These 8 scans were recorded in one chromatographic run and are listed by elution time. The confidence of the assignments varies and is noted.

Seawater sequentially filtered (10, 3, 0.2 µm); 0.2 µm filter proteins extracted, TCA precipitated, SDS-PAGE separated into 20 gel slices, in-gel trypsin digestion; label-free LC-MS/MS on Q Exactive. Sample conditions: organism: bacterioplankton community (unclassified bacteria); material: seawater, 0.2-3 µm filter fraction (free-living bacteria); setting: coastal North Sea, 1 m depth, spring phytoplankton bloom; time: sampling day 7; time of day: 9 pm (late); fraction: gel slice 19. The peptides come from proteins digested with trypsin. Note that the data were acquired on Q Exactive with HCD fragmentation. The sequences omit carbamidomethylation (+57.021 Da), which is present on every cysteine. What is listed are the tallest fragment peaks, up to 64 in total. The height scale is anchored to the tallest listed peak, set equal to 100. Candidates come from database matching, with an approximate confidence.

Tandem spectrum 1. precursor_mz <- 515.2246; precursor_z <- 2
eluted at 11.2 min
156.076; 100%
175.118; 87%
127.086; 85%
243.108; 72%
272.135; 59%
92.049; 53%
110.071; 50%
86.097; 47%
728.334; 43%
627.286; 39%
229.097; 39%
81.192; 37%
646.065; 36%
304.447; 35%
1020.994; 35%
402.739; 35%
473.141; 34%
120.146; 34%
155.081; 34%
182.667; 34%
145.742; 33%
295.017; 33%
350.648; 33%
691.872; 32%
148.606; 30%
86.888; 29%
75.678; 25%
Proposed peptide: GPM[+15.9949]TGNNVSH, 99%
Labelled peaks:
156.076: y1
127.086: a2
243.108: y2
110.071: imm. H
728.334: y7
627.286: y6
155.081: b2

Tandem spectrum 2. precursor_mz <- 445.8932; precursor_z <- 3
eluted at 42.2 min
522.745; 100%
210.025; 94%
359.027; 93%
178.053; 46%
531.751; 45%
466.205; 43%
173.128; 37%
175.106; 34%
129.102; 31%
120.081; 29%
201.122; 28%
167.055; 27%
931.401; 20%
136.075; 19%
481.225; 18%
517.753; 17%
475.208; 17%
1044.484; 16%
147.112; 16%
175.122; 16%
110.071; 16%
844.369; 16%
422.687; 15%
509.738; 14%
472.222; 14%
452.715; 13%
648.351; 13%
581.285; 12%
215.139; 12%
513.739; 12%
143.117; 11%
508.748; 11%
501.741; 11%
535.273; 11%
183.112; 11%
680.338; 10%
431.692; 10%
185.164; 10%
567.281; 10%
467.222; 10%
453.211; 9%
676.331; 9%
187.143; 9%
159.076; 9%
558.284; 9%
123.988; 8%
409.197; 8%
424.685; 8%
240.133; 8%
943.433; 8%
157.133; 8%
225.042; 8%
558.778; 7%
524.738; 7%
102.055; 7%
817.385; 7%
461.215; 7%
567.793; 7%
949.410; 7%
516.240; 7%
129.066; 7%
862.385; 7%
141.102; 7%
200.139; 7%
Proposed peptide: LSGGDHLHSGTVVG, 99%
Labelled peaks:
522.745: b11-H2O^2
531.751: b11^2
173.128: a2
175.106: y2
201.122: b2
481.225: b10^2
1044.484: b11-H2O
110.071: imm. H
472.222: b10-H2O^2
452.715: b9^2
581.285: b12^2
183.112: b2-H2O
680.338: b7
409.197: b8^2
240.133: b3-H2O
943.433: b10-H2O
817.385: b8

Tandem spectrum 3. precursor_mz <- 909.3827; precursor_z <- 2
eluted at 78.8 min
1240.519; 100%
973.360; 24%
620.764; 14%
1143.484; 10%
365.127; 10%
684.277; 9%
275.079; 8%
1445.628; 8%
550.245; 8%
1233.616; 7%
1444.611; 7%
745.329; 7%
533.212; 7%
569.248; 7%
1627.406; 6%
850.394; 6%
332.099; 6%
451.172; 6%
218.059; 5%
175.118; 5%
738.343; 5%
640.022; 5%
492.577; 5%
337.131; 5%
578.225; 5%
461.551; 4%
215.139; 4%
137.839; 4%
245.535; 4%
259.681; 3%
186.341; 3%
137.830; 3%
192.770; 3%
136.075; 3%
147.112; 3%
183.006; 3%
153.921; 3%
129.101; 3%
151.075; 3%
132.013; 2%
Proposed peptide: VNCGFPGISSDDCFSR, 90%
Labelled peaks:
1240.519: y11
973.360: y8
620.764: y11^2
365.127: CGF internal
684.277: y5
275.079: NC internal
1444.611: y13
569.248: y4
332.099: NCG internal
218.059: CG internal
175.118: y1

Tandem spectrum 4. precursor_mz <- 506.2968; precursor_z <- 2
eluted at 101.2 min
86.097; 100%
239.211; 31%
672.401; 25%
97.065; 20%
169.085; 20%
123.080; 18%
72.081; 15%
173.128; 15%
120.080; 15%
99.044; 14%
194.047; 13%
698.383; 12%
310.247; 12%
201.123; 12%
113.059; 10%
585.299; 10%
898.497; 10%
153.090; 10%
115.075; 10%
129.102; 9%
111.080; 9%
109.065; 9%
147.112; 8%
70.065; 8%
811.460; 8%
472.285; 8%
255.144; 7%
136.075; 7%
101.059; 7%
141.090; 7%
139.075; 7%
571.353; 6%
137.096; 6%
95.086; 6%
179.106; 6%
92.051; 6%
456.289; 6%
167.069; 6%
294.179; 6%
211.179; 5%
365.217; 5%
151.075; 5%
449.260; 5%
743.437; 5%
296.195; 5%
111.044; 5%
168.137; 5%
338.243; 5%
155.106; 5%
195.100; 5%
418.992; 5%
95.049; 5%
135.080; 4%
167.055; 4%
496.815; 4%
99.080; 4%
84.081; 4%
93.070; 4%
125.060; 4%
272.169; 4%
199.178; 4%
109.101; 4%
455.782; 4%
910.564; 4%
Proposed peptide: ISILGYAFK, 95%
Labelled peaks:
86.097: imm. L/I
173.128: a2
120.080: imm. F
698.383: y6
201.123: b2
585.299: y5
898.497: y8
129.102: y1-H2O
147.112: y1
811.460: y7
136.075: imm. Y
294.179: y2
365.217: y3
296.195: b3-H2O
84.081: imm. K-NH3

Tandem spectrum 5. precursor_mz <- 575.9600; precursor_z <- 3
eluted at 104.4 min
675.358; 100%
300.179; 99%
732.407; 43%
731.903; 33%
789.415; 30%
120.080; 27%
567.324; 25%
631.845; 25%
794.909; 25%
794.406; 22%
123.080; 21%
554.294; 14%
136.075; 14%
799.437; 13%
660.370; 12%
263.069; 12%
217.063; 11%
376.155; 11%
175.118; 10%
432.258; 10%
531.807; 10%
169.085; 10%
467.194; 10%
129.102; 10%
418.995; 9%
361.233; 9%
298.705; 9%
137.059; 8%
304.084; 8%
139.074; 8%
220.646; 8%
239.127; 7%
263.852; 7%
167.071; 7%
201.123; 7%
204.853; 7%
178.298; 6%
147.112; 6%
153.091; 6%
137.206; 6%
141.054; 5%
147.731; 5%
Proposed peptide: M[+15.9949]DLSEAVFREVGLSR as its M+1 isotope, 99%
Labelled peaks:
675.358: y12^2
732.407: y13^2 M+1
731.903: y13^2
789.415: y14^2
120.080: imm. F
567.324: y10^2
631.845: y11^2
554.294: prec-CH4SO^3
799.437: y7-NH3
660.370: y6
263.069: b2
376.155: b3
175.118: y1
432.258: y4
531.807: y9^2
201.123: LS internal

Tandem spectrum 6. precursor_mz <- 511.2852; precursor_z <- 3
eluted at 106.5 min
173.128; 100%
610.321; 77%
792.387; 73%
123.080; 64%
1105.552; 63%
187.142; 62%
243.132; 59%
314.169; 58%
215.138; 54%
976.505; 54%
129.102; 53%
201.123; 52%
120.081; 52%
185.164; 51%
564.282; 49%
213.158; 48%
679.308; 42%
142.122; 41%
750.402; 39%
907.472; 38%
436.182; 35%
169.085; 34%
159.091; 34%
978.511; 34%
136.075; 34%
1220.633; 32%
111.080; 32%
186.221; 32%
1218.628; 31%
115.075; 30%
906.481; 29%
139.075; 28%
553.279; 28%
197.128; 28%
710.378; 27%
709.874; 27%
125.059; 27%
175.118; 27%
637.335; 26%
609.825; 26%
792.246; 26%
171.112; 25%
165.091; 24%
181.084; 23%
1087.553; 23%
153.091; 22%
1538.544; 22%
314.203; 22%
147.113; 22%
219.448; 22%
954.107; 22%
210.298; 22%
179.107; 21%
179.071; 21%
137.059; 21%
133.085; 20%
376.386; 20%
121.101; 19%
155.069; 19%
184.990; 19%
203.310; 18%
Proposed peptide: none found

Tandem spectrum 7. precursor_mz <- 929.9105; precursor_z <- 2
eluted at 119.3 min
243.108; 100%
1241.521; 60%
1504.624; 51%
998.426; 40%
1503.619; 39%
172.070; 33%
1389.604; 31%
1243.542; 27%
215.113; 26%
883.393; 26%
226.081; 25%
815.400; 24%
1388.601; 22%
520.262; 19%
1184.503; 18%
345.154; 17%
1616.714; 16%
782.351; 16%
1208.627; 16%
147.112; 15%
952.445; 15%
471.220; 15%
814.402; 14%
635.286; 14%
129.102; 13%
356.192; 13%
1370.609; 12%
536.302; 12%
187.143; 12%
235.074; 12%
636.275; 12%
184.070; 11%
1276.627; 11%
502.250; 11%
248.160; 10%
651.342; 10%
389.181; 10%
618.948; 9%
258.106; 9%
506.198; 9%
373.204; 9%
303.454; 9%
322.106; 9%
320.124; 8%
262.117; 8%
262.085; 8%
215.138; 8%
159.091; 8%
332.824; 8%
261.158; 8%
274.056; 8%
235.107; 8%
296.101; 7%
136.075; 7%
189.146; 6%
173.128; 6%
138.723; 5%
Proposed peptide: NGALDFGWDTFDEE[+14.0157]TK, 75% or NGALDFGWDTFDE[+14.0157]ETK, 15%
Labelled peaks (first sequence):
243.108: b3
1241.521: y10
1504.624: y12 M+1
998.426: y8
1503.619: y12
172.070: b2
1389.604: y11 M+1
215.113: a3
883.393: y7
226.081: b3-NH3
1388.601: y11
520.262: y4
1184.503: y9
1616.714: y13
782.351: y6
147.112: y1
471.220: b5
635.286: y5
129.102: y1-H2O
356.192: b4
1370.609: y11-H2O
502.250: y4-H2O
248.160: y2
506.198: DFGW internal
373.204: y3-H2O
320.124: DFG internal
159.091: imm. W

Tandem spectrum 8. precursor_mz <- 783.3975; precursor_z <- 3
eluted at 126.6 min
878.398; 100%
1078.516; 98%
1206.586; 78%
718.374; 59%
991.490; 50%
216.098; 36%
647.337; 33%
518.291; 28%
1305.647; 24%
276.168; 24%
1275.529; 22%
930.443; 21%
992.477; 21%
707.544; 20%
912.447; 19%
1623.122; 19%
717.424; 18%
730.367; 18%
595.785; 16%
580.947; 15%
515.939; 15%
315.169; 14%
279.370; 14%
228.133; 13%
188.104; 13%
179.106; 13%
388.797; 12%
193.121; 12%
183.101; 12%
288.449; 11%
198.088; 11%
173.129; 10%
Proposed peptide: no peptide assigned